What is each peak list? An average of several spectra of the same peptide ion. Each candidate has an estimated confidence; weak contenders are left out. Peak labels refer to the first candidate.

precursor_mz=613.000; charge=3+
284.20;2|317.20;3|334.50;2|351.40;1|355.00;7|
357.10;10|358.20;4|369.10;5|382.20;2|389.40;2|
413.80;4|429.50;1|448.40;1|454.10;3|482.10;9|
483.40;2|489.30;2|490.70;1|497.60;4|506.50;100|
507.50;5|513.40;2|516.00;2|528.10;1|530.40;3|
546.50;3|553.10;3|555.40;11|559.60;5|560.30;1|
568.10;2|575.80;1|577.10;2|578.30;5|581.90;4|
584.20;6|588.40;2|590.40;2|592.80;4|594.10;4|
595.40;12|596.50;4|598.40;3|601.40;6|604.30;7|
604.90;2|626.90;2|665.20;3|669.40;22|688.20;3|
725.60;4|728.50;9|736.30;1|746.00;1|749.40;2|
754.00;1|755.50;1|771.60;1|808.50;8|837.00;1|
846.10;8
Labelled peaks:
m/z 506.50: y9 2+
m/z 669.40: y12 2+
m/z 317.20: y3-H2O
m/z 595.40: b5-H2O
m/z 808.50: b7-H2O
m/z 482.10: b8 2+ or b4-H2O
m/z 596.50: b5-H2O M+1
First choice: EAWLLNVHPTVIESTK
Confidence: 98%
Mods: none; Matched intensity: 47%; From protein: DNA polymerase epsilon catalytic subunit A (pol2, P87154); Location: 70-85

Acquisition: The origin of the sample is Schizosaccharomyces pombe. Fragmentation by CID. Fragment tolerance: 0.5 m/z.